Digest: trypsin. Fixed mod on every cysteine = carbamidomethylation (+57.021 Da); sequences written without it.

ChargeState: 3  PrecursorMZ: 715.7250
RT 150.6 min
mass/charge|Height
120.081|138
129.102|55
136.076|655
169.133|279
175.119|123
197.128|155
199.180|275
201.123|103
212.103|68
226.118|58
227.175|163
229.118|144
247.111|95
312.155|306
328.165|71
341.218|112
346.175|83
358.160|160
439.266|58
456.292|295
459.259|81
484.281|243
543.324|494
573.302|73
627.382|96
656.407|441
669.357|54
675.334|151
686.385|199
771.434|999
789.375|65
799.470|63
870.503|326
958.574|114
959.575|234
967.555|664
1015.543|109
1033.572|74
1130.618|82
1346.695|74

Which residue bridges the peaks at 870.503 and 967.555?
The residue matching the gap of 97.052 is proline (P), residue mass 97.053.

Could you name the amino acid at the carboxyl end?
Arginine [R].

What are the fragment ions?
120.081	F immonium
136.076	Y immonium
169.133	int(PV-28)
175.119	y1
197.128	int(PV)
199.180	a2
201.123	int(IS)
212.103	int(NP)
227.175	b2
229.118	int(DI)
312.155	int(PVD)
328.165	int(PTF-18)
341.218	b3
346.175	int(PTF)
439.266	y4-17
456.292	y4
459.259	int(PTFI)
484.281	y9^2
543.324	y5
656.407	y6
669.357	b6-17
675.334	int(PTFITD)
686.385	b6
771.434	y7
799.470	b7
870.503	y8
967.555	y9
1015.543	b9
1130.618	y10
1346.695	y12

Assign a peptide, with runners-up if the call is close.
LINPTFITDYPVDISPLAR, probability 0.99

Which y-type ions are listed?
y1, y4, y5, y6, y7, y8, y9, y10 and y12.